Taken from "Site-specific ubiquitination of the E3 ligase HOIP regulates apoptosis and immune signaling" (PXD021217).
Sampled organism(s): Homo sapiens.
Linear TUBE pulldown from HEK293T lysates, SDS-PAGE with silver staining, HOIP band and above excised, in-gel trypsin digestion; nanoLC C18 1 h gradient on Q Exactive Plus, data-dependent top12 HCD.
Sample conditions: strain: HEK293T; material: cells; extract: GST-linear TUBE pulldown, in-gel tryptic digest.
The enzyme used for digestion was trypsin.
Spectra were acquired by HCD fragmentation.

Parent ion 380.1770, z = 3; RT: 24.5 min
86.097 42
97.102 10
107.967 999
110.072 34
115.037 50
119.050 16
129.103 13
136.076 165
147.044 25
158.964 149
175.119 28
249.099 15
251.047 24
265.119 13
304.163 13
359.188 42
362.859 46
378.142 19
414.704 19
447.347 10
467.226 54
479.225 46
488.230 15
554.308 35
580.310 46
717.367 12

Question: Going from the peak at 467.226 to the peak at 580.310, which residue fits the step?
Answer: Peak-to-peak difference 113.084; matches leucine or isoleucine (L/I), residue mass 113.084.

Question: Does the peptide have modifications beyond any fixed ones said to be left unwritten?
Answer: No, none to report.

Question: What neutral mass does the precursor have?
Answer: 1137.509 Da [(m/z − 1.00728) × 3].

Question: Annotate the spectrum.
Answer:
86.097  imm L/I
110.072  imm H
136.076  imm Y
175.119  y1
265.119  a2
304.163  y2
359.188  y5^2
414.704  y6-18^2
467.226  y3
479.225  y7-18^2
488.230  y7^2
580.310  y4
717.367  y5

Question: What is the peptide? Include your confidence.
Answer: YEEHLYER (near certain, 99%)

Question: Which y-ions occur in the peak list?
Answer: y1, y2, y3, y4, y5 and y7.

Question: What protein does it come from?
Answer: Glutathione S-transferase class-mu 26 kDa isozyme (P08515, Schistosoma japonicum), residues 28 to 35.

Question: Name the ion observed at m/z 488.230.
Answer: m/z 488.230 is identified as y7^2, representing the last 7 residues (EEHLYER), charge 2+.